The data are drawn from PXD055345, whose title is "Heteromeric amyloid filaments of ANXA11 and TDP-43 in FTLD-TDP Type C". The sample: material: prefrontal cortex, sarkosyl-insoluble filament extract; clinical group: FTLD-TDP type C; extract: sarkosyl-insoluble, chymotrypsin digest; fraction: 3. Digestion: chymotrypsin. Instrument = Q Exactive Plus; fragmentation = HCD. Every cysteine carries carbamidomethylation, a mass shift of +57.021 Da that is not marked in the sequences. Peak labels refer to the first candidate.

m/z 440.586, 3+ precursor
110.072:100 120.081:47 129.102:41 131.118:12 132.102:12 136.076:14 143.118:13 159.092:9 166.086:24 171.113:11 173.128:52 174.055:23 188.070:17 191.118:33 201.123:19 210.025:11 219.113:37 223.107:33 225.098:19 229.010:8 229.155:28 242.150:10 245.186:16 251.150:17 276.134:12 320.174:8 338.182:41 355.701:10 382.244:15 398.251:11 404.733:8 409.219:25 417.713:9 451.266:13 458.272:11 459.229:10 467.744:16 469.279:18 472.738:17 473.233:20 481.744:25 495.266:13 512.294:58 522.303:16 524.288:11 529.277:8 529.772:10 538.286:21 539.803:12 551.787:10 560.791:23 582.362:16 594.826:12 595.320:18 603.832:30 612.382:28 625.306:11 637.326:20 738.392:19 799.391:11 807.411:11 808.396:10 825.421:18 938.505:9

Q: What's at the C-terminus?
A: Leucine or isoleucine, i.e. L/I.

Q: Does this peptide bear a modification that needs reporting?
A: No, none to report.

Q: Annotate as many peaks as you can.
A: 132.102: y1 +L; 245.186: y2 +L; 382.244: y3 +H; 469.279: y4 +S; 582.362: y5 +I; 404.733: y7++ +PE; 539.803: y9++ +RN; 603.832: y10++ +Q; 242.150: b2 +IQ; 398.251: b3 +R; 512.294: b4 +N; 738.392: b6 +PE; 938.505: b8 +IS; 538.286: b9++ +H; 594.826: b10++ +L; 451.266: y4-H2O; 595.320: y10-NH3++; 191.118: b3-NH3++; 495.266: b4-NH3; 529.277: b9-H2O++; 529.772: b9-NH3++; 320.174: internal ISH-H2O; 338.182: internal ISH; 110.072: imm H

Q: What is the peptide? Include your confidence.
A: IQRNPEISHLL
Confidence: 99%

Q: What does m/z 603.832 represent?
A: It is y10++ at m/z 603.832: the last 10 residues (QRNPEISHLL), charge 2+.

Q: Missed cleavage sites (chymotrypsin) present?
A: It contains 1, located after L10.

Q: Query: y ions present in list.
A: y1, y2, y3, y4, y5, y7, y9 and y10.

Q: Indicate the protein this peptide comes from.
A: Ubiquilin-2 (UBQLN2, Q9UHD9), residues 215 to 225.